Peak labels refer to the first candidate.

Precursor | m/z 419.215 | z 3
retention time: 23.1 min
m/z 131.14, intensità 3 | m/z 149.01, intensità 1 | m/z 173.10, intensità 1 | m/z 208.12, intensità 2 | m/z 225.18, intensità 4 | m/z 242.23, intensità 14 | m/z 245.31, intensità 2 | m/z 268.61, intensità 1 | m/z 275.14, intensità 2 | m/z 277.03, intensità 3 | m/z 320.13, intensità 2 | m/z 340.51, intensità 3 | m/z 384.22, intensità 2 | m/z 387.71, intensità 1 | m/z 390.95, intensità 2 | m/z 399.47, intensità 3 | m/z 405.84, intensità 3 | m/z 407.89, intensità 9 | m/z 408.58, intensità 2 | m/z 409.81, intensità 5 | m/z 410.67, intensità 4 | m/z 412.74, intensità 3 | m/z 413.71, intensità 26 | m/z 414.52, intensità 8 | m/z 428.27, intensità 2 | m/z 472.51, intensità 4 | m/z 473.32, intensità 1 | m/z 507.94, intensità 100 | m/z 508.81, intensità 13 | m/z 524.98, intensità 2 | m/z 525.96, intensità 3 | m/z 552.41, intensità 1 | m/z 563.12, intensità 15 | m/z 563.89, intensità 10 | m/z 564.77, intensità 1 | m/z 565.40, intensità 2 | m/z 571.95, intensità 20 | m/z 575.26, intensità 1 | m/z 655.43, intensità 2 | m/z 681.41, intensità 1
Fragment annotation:
| m/z | ion |
|---|---|
| 507.94 | y8^2+ |
| 571.95 | y9^2+ |
| 563.12 | y9-H2O^2+ or y9-NH3^2+ |
| 242.23 | b2 |
| 409.81 | b7^2+ |
| 472.51 | y7^2+ |
| 225.18 | b2-NH3 |
| 275.14 | y2 |
Leading candidate: LQADFENYKK
Chance of being right: 99%
Modified residues: none
Molecular formula: C57H86N14O18
Monoisotopic mass: 1254.6245 Da
Bond coverage: 5 of 9
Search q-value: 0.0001
From protein: Protein GrpE (grpE, A0A6N3B3G3)
Protein positions: 63-72
Species: Eubacterium limosum
Residues the ladder does not order: D4-N7

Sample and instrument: Organism: Eubacterium limosum. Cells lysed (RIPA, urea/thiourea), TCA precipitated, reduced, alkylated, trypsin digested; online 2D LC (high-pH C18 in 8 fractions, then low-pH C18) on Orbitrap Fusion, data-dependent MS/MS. Experimental condition: strain: ATCC 8486; genome: CP019962.1; material: cells; treatment: gamma-butyrobetaine as growth substrate; dose: 50 mM; medium: defined anaerobic low salt medium. Proteolysis: trypsin. Note that the instrument was Orbitrap Fusion. Fragment tolerance: 0.5 m/z.